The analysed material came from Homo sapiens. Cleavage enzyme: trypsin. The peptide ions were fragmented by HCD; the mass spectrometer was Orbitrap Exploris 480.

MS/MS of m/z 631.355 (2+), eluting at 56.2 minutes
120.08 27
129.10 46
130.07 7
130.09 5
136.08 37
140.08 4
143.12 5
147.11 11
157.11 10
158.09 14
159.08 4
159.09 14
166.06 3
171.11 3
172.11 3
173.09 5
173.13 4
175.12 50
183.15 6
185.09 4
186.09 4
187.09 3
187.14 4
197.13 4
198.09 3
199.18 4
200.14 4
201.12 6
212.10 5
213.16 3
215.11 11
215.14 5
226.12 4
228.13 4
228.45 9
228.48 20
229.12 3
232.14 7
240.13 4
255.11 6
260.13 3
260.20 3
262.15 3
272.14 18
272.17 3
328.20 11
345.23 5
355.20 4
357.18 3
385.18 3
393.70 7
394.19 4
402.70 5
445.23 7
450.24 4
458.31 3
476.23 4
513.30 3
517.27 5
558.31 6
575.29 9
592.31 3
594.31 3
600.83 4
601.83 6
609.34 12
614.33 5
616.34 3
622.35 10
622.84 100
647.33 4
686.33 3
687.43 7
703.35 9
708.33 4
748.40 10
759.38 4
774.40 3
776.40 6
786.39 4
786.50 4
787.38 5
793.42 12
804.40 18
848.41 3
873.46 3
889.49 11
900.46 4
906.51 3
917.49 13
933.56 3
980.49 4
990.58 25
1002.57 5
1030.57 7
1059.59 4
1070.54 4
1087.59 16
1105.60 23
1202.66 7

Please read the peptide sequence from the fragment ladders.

Precursor neutral mass is 1260.695 Da (m/z 631.355, charge state 2+).

y series, read from the C-terminus, beginning at water plus a proton (19.018):
y1 175.12: +156.10 = R
y2 232.14: +57.02 = G
y3 345.23: +113.09 = L/I
y4 458.31: +113.08 = L/I
y? 933.56: +475.25 = residues not identified by this step
y? 990.58: +57.02 = G
y? 1105.60: +115.02 = D
Subtracting the last y ion from MH+: 156.10 = R

b series, N-terminal residue first, counted from a proton (1.007):
b2 272.14: +271.13 = possibly D + R (order not shown)
b4 476.23: +204.09 = possibly F + G (order not shown)
b5 575.29: +99.06 = V
b6 703.35: +128.06 = Q
b7 804.40: +101.05 = T
b8 917.49: +113.09 = L/I
b9 1030.57: +113.08 = L/I
b10 1087.59: +57.02 = G
Interval from the last b ion to the full peptide (MH+ less H2O): 156.10 = R

From b 476.23, y 933.56 and the neutral mass: 147.08 = F

Result: RDGFVQTILGR, 1260.694 Da (calculated). The ladders do not distinguish L from I.

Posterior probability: 99%
Marked peaks: imm. F at 120.08, internal LG-CO at 143.12, y1-H2O at 157.11, y1-NH3 at 158.09, internal LG at 171.11, y1 at 175.12, internal TI-CO at 187.14, internal TI-H2O at 197.13, internal VQ-CO at 200.14, y2-NH3 at 215.11, internal TI at 215.14, internal VQ at 228.13, y2 at 232.14, b2-NH3 at 255.11, b2 at 272.14, y3-NH3 at 328.20, y3 at 345.23, b7-H2O++ at 393.70, b7-NH3++ at 394.19, b7++ at 402.70, b8-H2O++ at 450.24, y4 at 458.31, b4 at 476.23, b5 at 575.29, parent-H2O++ at 622.35, parent-NH3++ at 622.84, b6-NH3 at 686.33, b6 at 703.35, b7-H2O at 786.39, b7-NH3 at 787.38, b7 at 804.40, a8 at 889.49, b8-NH3 at 900.46, b8 at 917.49, y8 at 933.56, y9 at 990.58, a9 at 1002.57, b9 at 1030.57, a10 at 1059.59, b10 at 1087.59, y10 at 1105.60